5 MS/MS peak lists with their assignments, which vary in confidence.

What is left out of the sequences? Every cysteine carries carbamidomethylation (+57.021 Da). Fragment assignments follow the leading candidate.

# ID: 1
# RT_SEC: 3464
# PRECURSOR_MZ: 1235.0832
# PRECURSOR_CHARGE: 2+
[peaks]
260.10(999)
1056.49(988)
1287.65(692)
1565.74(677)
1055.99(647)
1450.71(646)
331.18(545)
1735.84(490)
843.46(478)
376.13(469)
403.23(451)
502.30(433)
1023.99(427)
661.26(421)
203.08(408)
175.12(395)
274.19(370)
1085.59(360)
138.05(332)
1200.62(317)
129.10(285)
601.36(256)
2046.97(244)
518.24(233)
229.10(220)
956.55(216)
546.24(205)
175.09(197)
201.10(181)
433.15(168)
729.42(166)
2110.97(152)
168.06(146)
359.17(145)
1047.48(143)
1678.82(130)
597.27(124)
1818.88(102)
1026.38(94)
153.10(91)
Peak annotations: y_1+ 175.12 | y_2+ 274.19 | y_3+ 403.23 | y_4+ 502.30 | y_5+ 601.36 | y_6+ 729.42 | y_7+ 843.46 | y_8+ 956.55 | y_9+ 1085.59 | y_10+ 1200.62 | y_11+ 1287.65 | y_12+ 1450.71 | y_13+ 1565.74 | y_14+ 1678.82 | y_15+ 1735.84 | y_18+ 2110.97 | y_18++ 1055.99 | b_2+ 203.08 | b_3+ 260.10 | b_4+ 359.17 | y_16-CH4SO+ 1818.88 | y_18-CH4SO+ 2046.97 | y_18-CH4SO++ 1023.99 | y_18-NH3++ 1047.48 | a_2+ 175.09 | a_4+ 331.18 | int PM-CO 201.10 | int PM 229.10 | int PMM[+15.9949] 376.13 | int PMM[+15.9949]G 433.15 | int PMM[+15.9949]GL 546.24 | int PMM[+15.9949]GLD 661.26 | y_18++ isotope 1056.49
Candidates:
- AMGVPMM[+15.9949]GLDYSDEINQVVEVR (45%)
- AMGVPM[+15.9949]MGLDYSDEINQVVEVR (45%)
The doubt is over which residue is modified.

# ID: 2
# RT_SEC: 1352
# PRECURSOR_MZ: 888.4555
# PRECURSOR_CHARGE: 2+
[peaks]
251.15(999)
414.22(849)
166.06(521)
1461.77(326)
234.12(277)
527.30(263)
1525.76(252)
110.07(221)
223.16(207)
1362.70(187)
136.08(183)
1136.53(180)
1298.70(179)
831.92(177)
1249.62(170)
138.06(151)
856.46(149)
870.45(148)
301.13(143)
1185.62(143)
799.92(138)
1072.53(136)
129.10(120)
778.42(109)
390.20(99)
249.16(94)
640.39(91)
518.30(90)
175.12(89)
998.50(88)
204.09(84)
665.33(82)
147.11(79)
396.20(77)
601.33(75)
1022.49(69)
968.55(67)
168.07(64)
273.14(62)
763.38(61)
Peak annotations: y_1+ 147.11 | y_3+ 390.20 | y_4+ 518.30 | y_5+ 665.33 | y_6+ 778.42 | y_8+ 1022.49 | y_9+ 1136.53 | y_10+ 1249.62 | y_11+ 1362.70 | y_12+ 1525.76 | y_12++ 763.38 | y_13++ 831.92 | b_2+ 251.15 | b_3+ 414.22 | b_4+ 527.30 | b_5+ 640.39 | b_8+ 998.50 | y_1-H2O+ 129.10 | y_5-CH4SO+ 601.33 | y_9-CH4SO+ 1072.53 | y_10-CH4SO+ 1185.62 | y_11-CH4SO+ 1298.70 | y_12-CH4SO+ 1461.77 | y_13-CH4SO++ 799.92 | b_3-H2O+ 396.20 | a_2+ 223.16 | precursor-CH4SO++ 856.46 | int HY-CO 273.14 | int HY 301.13 | immonium H 110.07 | immonium Y 136.08
Candidates:
- IHYLLNEDIM[+15.9949]KNEK (99%)

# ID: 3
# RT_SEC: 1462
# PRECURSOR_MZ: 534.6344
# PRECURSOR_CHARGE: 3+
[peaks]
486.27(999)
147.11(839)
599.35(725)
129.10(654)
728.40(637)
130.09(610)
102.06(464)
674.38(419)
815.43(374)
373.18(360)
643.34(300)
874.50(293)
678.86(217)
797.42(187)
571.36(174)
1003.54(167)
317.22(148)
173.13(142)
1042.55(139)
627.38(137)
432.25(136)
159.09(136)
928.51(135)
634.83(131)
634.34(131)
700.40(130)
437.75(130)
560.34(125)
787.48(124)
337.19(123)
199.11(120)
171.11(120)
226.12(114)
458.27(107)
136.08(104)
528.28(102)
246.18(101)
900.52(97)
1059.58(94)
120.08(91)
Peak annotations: y_1+ 147.11 | y_2+ 246.18 | y_3+ 317.22 | y_4+ 432.25 | y_5+ 560.34 | y_6+ 674.38 | y_8+ 874.50 | y_8++ 437.75 | y_9+ 1003.54 | b_3+ 373.18 | b_4+ 486.27 | b_5+ 599.35 | b_6+ 728.40 | b_7+ 815.43 | b_8+ 928.51 | b_9+ 1042.55 | b_11++ 643.34 | b_12++ 678.86 | y_1-H2O+ 129.10 | y_1-NH3+ 130.09 | b_7-H2O+ 797.42 | b_11-H2O++ 634.34 | b_11-NH3++ 634.83 | a_4+ 458.27 | a_5+ 571.36 | a_6+ 700.40 | a_8+ 900.52 | int AV 171.11 | immonium E 102.06
Candidates:
- RSELLESLNKDAVK (99%)

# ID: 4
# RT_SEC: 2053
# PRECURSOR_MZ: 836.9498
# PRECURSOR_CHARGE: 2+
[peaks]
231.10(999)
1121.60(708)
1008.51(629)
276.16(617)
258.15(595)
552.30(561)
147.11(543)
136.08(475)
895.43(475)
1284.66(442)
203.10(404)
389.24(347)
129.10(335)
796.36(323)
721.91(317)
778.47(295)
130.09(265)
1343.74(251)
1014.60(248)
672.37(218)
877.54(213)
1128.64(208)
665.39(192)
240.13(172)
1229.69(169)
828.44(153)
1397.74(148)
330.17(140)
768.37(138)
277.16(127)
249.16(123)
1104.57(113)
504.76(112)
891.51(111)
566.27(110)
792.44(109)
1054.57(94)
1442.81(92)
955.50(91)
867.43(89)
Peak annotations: y_1+ 147.11 | y_2+ 276.16 | y_3+ 389.24 | y_4+ 552.30 | y_5+ 665.39 | y_6+ 778.47 | y_7+ 877.54 | y_8+ 1014.60 | y_9+ 1128.64 | y_10+ 1229.69 | y_11+ 1343.74 | y_11++ 672.37 | y_12+ 1442.81 | y_12++ 721.91 | b_2+ 231.10 | b_3+ 330.17 | b_7+ 796.36 | b_8+ 895.43 | b_9+ 1008.51 | b_9++ 504.76 | b_10+ 1121.60 | b_11+ 1284.66 | b_12+ 1397.74 | y_1-H2O+ 129.10 | y_1-NH3+ 130.09 | y_2-H2O+ 258.15 | b_10-NH3+ 1104.57 | a_2+ 203.10 | a_7+ 768.37 | a_8+ 867.43 | precursor-NH3++ 828.44 | int IY-CO 249.16 | int IY 277.16 | immonium Y 136.08
Candidates:
- TEVNTNHVLIYIEK (99%)

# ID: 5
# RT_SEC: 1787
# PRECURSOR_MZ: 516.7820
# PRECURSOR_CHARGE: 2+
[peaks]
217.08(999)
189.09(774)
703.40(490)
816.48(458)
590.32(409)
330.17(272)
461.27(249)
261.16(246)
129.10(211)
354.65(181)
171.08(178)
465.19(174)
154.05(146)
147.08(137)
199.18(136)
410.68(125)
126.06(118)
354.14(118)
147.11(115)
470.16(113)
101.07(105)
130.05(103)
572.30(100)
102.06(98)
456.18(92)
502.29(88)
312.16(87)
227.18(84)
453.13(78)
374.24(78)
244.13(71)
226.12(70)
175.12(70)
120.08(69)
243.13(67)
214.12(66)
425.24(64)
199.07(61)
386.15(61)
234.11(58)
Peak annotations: y_1+ 147.11 | y_2+ 261.16 | y_3+ 374.24 | y_4+ 461.27 | y_5+ 590.32 | y_6+ 703.40 | y_7+ 816.48 | b_2+ 217.08 | b_3+ 330.17 | y_1-H2O+ 129.10 | y_2-NH3+ 244.13 | y_5-H2O+ 572.30 | b_2-H2O+ 199.07 | b_3-H2O+ 312.16 | b_4-H2O+ 425.24 | a_2+ 189.09 | int LL-CO 199.18 | int LL 227.18 | int EL 243.13 | immonium E 102.06
Candidates:
- SELLESLNK (99%)

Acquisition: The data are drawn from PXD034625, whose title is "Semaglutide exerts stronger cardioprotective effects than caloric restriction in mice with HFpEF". Biological source: Mus musculus. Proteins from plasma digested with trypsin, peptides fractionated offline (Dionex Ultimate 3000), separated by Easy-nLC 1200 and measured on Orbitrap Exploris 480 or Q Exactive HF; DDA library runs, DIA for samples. Digestion protease: trypsin. Peptide fragmentation: HCD.